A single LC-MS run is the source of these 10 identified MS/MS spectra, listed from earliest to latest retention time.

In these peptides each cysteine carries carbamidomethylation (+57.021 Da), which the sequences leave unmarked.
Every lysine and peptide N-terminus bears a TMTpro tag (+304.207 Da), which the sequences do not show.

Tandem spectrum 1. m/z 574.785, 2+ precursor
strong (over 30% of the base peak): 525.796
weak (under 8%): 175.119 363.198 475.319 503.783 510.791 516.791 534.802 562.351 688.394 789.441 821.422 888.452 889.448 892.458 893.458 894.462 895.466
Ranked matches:
1) GLSGS(+79.97)TSR, probability 90%
Mods: phosphorylation on S5
Share of listed intensity explained: 71%
Bond coverage: 4 of 7
Precursor neutral mass: 1147.555 Da
Stretches of unproven order: G1-L2, G4-S5, T6-S7
Explained peaks: 175.12 y(1); 363.20 y(3); 475.32 b(2); 562.35 b(3); 688.39 b(5)-H3PO4; 789.44 b(6)-H3PO4; 525.80 prec-H3PO4^2

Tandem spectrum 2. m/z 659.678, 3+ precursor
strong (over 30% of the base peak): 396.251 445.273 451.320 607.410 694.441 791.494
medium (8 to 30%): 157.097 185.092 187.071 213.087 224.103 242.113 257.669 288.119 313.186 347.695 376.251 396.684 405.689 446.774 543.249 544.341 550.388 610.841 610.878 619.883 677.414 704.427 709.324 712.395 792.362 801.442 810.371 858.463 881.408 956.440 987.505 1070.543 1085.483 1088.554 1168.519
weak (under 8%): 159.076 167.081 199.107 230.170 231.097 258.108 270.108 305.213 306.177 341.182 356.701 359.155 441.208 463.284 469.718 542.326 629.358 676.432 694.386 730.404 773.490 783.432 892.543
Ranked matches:
1) AS(+79.97)PSTAGETPSGVK, probability 99%
Mods: phosphorylation on S2
Share of listed intensity explained: 77%
Bond coverage: 9 of 13
Precursor neutral mass: 1976.012 Da
Stretches of unproven order: P3-G7
Explained peaks: 451.32 y(1); 550.39 y(2); 607.41 y(3); 694.44 y(4); 791.49 y(5); 396.25 y(5)^2; 892.54 y(6); 446.77 y(6)^2; 376.25 b(1); 543.25 b(2); 956.44 b(7); 1085.48 b(8); 676.43 y(4)-H2O; 677.41 y(4)-NH3; 773.49 y(5)-H2O; 445.27 b(2)-H3PO4; 542.33 b(3)-H3PO4; 629.36 b(4)-H3PO4; 709.32 b(4)-H2O; 730.40 b(5)-H3PO4; 810.37 b(5)-H2O; 801.44 b(6)-H3PO4; 881.41 b(6)-H2O; 858.46 b(7)-H3PO4; 987.51 b(8)-H3PO4; 1088.55 b(9)-H3PO4; 1168.52 b(9)-H2O; 157.10 internal GV; 159.08 internal GE-CO; 167.08 internal PS-H2O; 185.09 internal PS; 187.07 internal GE; 199.11 internal TP; 213.09 internal ET-H2O; 224.10 internal PSG-H2O; 231.10 internal ET; 242.11 internal PSG; 258.11 internal AGE; 270.11 internal GET-H2O; 288.12 internal GET; 341.18 internal PSGV; 359.16 internal TAGE; 305.21 tag ion

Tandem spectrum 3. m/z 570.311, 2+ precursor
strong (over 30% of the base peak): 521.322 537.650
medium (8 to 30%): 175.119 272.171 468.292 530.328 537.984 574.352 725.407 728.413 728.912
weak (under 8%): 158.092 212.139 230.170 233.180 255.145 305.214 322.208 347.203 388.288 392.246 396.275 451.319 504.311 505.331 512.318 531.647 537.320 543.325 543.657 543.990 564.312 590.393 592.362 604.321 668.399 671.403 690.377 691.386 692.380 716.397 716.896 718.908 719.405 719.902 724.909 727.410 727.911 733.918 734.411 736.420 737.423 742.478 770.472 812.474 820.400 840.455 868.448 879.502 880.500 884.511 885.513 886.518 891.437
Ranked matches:
1) SLS(+79.97)PVPR, probability 99%
Mods: phosphorylation on S3
Share of listed intensity explained: 45%
Bond coverage: 5 of 6
Precursor neutral mass: 1138.607 Da
Stretches of unproven order: P4-V5
Explained peaks: 175.12 y(1); 272.17 y(2); 468.29 y(4); 392.25 b(1); 505.33 b(2); 868.45 b(5); 158.09 y(1)-NH3; 255.15 y(2)-NH3; 574.35 b(3)-H3PO4; 671.40 b(4)-H3PO4; 770.47 b(5)-H3PO4; 840.46 a(5); 521.32 prec-H3PO4^2; 305.21 tag ion

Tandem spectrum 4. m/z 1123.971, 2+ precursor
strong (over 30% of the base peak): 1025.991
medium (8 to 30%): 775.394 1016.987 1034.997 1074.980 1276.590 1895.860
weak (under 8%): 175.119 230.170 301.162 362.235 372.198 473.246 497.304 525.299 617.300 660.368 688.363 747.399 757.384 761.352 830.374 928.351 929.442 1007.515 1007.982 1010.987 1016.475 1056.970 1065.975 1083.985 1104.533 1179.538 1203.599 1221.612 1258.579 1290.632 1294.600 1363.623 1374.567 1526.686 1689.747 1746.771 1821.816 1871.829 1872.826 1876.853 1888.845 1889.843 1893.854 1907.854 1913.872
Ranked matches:
1) GYYSPYSVS(+79.97)GSGSTAGS(+79.97)R, probability 90%
Mods: phosphorylation on S9 and phosphorylation on S17
Share of listed intensity explained: 24%
Bond coverage: 6 of 17
Precursor neutral mass: 2245.927 Da
Stretches of unproven order: P5-V8, S9-S17
Explained peaks: 175.12 y(1); 362.24 b(1); 525.30 b(2); 688.36 b(3); 775.39 b(4); 1221.61 b(8); 301.16 y(3)-H3PO4; 372.20 y(4)-H3PO4; 473.25 y(5)-H3PO4; 617.30 y(7)-H3PO4; 761.35 y(9)-H3PO4; 928.35 y(10)-H3PO4; 1374.57 y(14)-H3PO4; 757.38 b(4)-H2O; 1104.53 b(7)-H2O; 1203.60 b(8)-H2O; 1290.63 b(9)-H3PO4; 497.30 a(2); 660.37 a(3); 747.40 a(4); 1074.98 prec-H3PO4^2

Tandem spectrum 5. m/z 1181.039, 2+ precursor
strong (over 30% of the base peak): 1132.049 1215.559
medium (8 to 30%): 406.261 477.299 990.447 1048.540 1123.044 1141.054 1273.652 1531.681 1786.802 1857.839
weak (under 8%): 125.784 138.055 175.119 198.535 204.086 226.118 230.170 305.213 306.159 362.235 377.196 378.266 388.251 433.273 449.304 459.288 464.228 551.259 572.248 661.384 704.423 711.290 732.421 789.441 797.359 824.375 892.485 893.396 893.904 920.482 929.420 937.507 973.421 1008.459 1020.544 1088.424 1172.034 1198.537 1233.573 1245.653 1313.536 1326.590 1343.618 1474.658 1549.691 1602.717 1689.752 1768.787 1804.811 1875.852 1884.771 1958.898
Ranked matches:
1) TAPSAGMQPQPS(+79.97)LCSSAMR, probability 99%
Mods: phosphorylation on S12
Share of listed intensity explained: 84%
Bond coverage: 15 of 18
Precursor neutral mass: 2360.063 Da
Stretches of unproven order: P3-S4, P9-Q10, P11-S12
Explained peaks: 175.12 y(1); 306.16 y(2); 377.20 y(3); 464.23 y(4); 551.26 y(5); 711.29 y(6); 824.38 y(7); 1088.42 y(9); 1313.54 y(11); 1884.77 y(17); 406.26 b(1); 477.30 b(2); 661.38 b(4); 732.42 b(5); 789.44 b(6); 920.48 b(7); 1048.54 b(8); 1273.65 b(10); 893.40 y(8)-H3PO4; 990.45 y(9)-H3PO4; 1215.56 y(11)-H3PO4; 1343.62 y(12)-H3PO4; 1474.66 y(13)-H3PO4; 1531.68 y(14)-H3PO4; 1602.72 y(15)-H3PO4; 1689.75 y(16)-H3PO4; 1786.80 y(17)-H3PO4; 893.90 y(17)-H3PO4^2; 1857.84 y(18)-H3PO4; 929.42 y(18)-H3PO4^2; 459.29 b(2)-H2O; 378.27 a(1); 449.30 a(2); 704.42 a(5); 892.49 a(7); 1020.54 a(8); 1245.65 a(10); 1132.05 prec-H3PO4^2; 1172.03 prec-H2O^2; 226.12 internal QP; 572.25 internal PSAGMQ; 305.21 tag ion

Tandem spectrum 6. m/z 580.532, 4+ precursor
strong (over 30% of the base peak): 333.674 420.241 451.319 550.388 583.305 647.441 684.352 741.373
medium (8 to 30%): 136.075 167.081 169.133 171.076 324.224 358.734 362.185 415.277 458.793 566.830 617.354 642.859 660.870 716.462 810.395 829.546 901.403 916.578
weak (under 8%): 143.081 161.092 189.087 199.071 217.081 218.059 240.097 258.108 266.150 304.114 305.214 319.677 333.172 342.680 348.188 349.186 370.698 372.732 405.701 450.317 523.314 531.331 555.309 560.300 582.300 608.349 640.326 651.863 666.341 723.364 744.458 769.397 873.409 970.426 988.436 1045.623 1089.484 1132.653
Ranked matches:
1) DYTGCSTSESLS(+79.97)PVK, probability 99%
Mods: phosphorylation on S12
Share of listed intensity explained: 77%
Bond coverage: 10 of 14
Precursor neutral mass: 2318.099 Da
Stretches of unproven order: S8-S12
Explained peaks: 451.32 y(1); 550.39 y(2); 647.44 y(3); 324.22 y(3)^2; 666.34 y(9)^2; 420.24 b(1); 583.31 b(2); 684.35 b(3); 741.37 b(4); 901.40 b(5); 988.44 b(6); 1089.48 b(7); 716.46 y(4)-H3PO4; 358.73 y(4)-H3PO4^2; 829.55 y(5)-H3PO4; 415.28 y(5)-H3PO4^2; 916.58 y(6)-H3PO4; 458.79 y(6)-H3PO4^2; 1045.62 y(7)-H3PO4; 523.31 y(7)-H3PO4^2; 1132.65 y(8)-H3PO4; 566.83 y(8)-H3PO4^2; 617.35 y(9)-H3PO4^2; 660.87 y(10)-H3PO4^2; 769.40 y(12)-H3PO4^2; 723.36 b(4)-H2O; 970.43 b(6)-H2O; 555.31 a(2); 873.41 a(5); 161.09 internal ST-CO; 171.08 internal ST-H2O; 189.09 internal ST; 199.07 internal SE-H2O; 217.08 internal SE; 218.06 internal GC; 304.11 internal SES; 136.08 imm(Y); 305.21 tag ion

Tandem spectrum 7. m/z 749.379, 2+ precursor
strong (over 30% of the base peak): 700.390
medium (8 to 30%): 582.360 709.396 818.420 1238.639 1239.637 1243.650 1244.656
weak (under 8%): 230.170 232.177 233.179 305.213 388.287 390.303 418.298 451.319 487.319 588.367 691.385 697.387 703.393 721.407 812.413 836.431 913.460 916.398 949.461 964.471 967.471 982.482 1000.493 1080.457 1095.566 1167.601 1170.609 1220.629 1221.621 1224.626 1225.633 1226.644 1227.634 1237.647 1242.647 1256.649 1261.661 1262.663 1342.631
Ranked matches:
1) IS(+79.97)TDDMK, probability 95%
Mods: phosphorylation on S2
Share of listed intensity explained: 58%
Bond coverage: 6 of 6
Precursor neutral mass: 1496.743 Da
Stretches of unproven order: none
Explained peaks: 451.32 y(1); 582.36 y(2); 697.39 y(3); 812.41 y(4); 913.46 y(5); 1080.46 y(6); 418.30 b(1); 916.40 b(5); 982.48 y(6)-H3PO4; 487.32 b(2)-H3PO4; 588.37 b(3)-H3PO4; 703.39 b(4)-H3PO4; 818.42 b(5)-H3PO4; 949.46 b(6)-H3PO4; 390.30 a(1); 700.39 prec-H3PO4^2; 305.21 tag ion

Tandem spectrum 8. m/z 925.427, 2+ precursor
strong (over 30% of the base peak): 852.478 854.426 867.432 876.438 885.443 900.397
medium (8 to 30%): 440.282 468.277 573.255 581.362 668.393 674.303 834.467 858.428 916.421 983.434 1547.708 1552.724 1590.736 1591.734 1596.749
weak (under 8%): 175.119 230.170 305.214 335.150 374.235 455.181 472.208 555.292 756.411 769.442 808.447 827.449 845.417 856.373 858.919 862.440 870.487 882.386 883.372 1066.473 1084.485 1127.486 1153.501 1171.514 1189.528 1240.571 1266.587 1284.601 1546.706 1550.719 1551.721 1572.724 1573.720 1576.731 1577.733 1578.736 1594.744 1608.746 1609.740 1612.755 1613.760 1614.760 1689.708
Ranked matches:
1) YLSTT(+79.97)PETTHCR, probability 99%
Mods: phosphorylation on T5
Share of listed intensity explained: 49%
Bond coverage: 10 of 11
Precursor neutral mass: 1848.839 Da
Stretches of unproven order: P6-E7
Explained peaks: 175.12 y(1); 335.15 y(2); 472.21 y(3); 573.26 y(4); 674.30 y(5); 900.40 y(7); 468.28 b(1); 581.36 b(2); 668.39 b(3); 769.44 b(4); 455.18 y(3)-NH3; 882.39 y(7)-H2O; 883.37 y(7)-NH3; 983.43 y(8)-H3PO4; 1084.49 y(9)-H3PO4; 1171.51 y(10)-H3PO4; 1284.60 y(11)-H3PO4; 852.48 b(5)-H3PO4; 440.28 a(1); 876.44 prec-H3PO4^2; 916.42 prec-H2O^2; 305.21 tag ion

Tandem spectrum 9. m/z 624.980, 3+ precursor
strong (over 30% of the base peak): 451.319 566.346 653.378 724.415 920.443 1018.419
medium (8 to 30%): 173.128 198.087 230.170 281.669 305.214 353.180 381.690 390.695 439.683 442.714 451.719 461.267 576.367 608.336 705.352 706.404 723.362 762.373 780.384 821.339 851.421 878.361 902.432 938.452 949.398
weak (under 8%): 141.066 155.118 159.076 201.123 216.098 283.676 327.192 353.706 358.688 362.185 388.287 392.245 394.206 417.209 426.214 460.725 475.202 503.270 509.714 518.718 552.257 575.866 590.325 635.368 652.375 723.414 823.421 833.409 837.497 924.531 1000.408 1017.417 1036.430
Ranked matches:
1) SS(+79.97)FDGASLASDK, probability 95%
Mods: phosphorylation on S2
Share of listed intensity explained: 66%
Bond coverage: 9 of 11
Precursor neutral mass: 1871.918 Da
Stretches of unproven order: S2-D4
Explained peaks: 451.32 y(1); 566.35 y(2); 283.68 y(2)^2; 653.38 y(3); 327.19 y(3)^2; 724.42 y(4); 837.50 y(5); 924.53 y(6); 392.25 b(1); 821.34 b(4); 878.36 b(5); 949.40 b(6); 1036.43 b(7); 635.37 y(3)-H2O; 706.40 y(4)-H2O; 353.71 y(4)-H2O^2; 461.27 b(2)-H3PO4; 608.34 b(3)-H3PO4; 723.36 b(4)-H3PO4; 780.38 b(5)-H3PO4; 851.42 b(6)-H3PO4; 938.45 b(7)-H3PO4; 1018.42 b(7)-H2O; 141.07 internal AS-H2O; 159.08 internal AS; 173.13 internal SL-CO; 198.09 internal GAS-H2O; 201.12 internal SL; 216.10 internal GAS; 305.21 tag ion

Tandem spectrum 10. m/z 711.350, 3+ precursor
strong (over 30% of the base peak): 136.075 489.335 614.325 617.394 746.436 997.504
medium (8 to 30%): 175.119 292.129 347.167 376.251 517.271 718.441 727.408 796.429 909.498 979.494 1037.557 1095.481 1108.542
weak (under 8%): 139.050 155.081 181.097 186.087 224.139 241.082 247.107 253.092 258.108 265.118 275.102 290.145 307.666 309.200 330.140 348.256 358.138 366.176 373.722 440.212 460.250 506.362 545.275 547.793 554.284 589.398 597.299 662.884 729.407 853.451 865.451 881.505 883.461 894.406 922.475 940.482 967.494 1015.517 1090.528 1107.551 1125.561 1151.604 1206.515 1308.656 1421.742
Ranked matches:
1) ALQEYQGGSS(+79.97)LPGLGDR, probability 98%
Mods: phosphorylation on S10
Share of listed intensity explained: 81%
Bond coverage: 15 of 16
Precursor neutral mass: 2131.028 Da
Stretches of unproven order: none
Explained peaks: 175.12 y(1); 290.15 y(2); 347.17 y(3); 460.25 y(4); 517.27 y(5); 614.33 y(6); 307.67 y(6)^2; 727.41 y(7); 894.41 y(8); 1095.48 y(11); 376.25 b(1); 489.34 b(2); 617.39 b(3); 746.44 b(4); 909.50 b(5); 1037.56 b(6); 1151.60 b(8); 330.14 y(3)-NH3; 597.30 y(6)-NH3; 796.43 y(8)-H3PO4; 883.46 y(9)-H3PO4; 940.48 y(10)-H3PO4; 997.50 y(11)-H3PO4; 1125.56 y(12)-H3PO4; 1206.52 y(12)-NH3; 729.41 b(4)-NH3; 348.26 a(1); 589.40 a(3); 718.44 a(4); 881.51 a(5); 155.08 internal PG; 186.09 internal QG; 258.11 internal QE; 292.13 internal YQ; 440.21 internal PGLGD; 136.08 imm(Y)

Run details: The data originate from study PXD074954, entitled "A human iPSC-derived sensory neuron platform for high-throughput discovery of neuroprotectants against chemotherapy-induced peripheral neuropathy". Sample species: Homo sapiens. Sample conditions: run type: fraction series; extract: Fe-NTA phosphopeptide enrichment; fraction: 4. Protein cleavage by trypsin. The peptide ions were fragmented by HCD; the mass spectrometer was Orbitrap Ascend.